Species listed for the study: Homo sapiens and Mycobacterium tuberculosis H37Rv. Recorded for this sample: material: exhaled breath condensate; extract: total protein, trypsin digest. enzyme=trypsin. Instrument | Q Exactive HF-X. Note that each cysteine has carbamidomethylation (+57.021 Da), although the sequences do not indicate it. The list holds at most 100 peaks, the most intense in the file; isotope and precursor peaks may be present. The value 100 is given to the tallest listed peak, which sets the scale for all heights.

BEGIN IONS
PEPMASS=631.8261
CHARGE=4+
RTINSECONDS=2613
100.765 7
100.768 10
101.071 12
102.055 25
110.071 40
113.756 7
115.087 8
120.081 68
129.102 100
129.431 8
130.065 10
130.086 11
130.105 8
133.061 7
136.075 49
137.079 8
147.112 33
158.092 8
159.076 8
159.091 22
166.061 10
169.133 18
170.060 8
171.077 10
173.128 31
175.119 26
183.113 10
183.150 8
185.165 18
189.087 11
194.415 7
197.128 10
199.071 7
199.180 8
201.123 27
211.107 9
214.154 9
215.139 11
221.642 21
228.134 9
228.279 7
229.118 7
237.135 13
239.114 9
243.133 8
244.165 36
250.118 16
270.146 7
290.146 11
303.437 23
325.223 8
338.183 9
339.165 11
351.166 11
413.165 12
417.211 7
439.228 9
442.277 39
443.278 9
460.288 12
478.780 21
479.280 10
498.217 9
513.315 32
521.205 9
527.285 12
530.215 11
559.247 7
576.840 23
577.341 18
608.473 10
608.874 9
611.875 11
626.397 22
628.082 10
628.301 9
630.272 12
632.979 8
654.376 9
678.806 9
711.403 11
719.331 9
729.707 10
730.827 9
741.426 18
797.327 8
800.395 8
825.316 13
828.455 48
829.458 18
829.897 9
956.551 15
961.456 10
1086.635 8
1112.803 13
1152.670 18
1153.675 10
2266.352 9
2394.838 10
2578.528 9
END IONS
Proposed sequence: (pyro)-QEDM(ox)KGHFSISIPVKSDIAPVAR - 90%
PTMs: cyclisation to pyroglutamate on the N-terminus and oxidation on M4; Molecular formula: C111H178N30O35S; Precursor error: -1.5 ppm; Matched intensity: 38%; Neutral mass: 2523.275 Da; Residues the ladder does not order: Q1-H7, F8-S9, I10-I12, P13-V14, P20-A22
Peak assignments: 101.071 immonium Q, 102.055 immonium E, 110.071 immonium H, 120.081 immonium F, 158.092 y1-NH3, 175.119 y1, 221.642 y4^2+, 325.223 internal PVK, 413.165 b7^2+, 442.277 y4, 443.278 y4 iso1, 478.780 y9^2+, 479.280 y9^2+ iso1, 513.315 y5, 521.205 b9-H2O^2+, 527.285 internal PVKSD, 530.215 b9^2+, 576.840 y11^2+, 577.341 y11^2+ iso1, 626.397 y6, 741.426 y7, 797.327 a7, 825.316 b7, 828.455 y8, 829.458 y8 iso1, 956.551 y9, 1152.670 y11, 1153.675 y11 iso1